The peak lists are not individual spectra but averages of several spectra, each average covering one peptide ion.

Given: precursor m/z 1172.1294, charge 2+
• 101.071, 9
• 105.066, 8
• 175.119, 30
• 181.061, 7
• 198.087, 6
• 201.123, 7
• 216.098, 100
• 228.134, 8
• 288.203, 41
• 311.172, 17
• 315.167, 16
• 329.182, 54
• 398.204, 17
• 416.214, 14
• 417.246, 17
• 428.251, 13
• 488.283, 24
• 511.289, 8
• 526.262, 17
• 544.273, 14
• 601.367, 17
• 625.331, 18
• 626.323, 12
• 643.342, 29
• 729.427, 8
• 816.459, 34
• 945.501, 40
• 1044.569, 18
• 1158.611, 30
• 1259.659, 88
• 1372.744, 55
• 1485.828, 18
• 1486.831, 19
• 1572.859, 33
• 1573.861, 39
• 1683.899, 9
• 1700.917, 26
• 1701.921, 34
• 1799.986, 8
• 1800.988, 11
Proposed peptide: SQLSQVQSLITNVESQLAEIR
Conf.: high, 99%
Runners-up: none close
Elemental formula: C99H171N29O36
Monoisotopic mass: 2342.2442 Da
Explained intensity: 96%
Cleavages seen: 19 of 20
Order not shown by the fragments: S1-Q2
Fragment ions:
• 101.071, 9 imm Q
• 105.066, 8 unknown
• 175.119, 30 y1
• 181.061, 7 unknown
• 198.087, 6 b2-H2O
• 201.123, 7 int(LS)
• 216.098, 100 b2
• 228.134, 8 int(QV)
• 288.203, 41 y2
• 311.172, 17 b3-H2O
• 315.167, 16 int(SQV)
• 329.182, 54 b3
• 398.204, 17 b4-H2O
• 416.214, 14 b4
• 417.246, 17 y3
• 428.251, 13 int(LSQV)
• 488.283, 24 y4
• 511.289, 8 unknown
• 526.262, 17 b5-H2O
• 544.273, 14 b5
• 601.367, 17 y5
• 625.331, 18 b6-H2O
• 626.323, 12 unknown
• 643.342, 29 b6
• 729.427, 8 y6
• 816.459, 34 y7
• 945.501, 40 y8
• 1044.569, 18 y9
• 1158.611, 30 y10
• 1259.659, 88 y11
• 1372.744, 55 y12
• 1485.828, 18 y13
• 1486.831, 19 y13 M+1
• 1572.859, 33 y14
• 1573.861, 39 y14 M+1
• 1683.899, 9 y15-NH3
• 1700.917, 26 y15
• 1701.921, 34 y15 M+1
• 1799.986, 8 y16
• 1800.988, 11 y16 M+1

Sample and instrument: The origin of the sample is Homo sapiens. MS/MS fragmentation: HCD.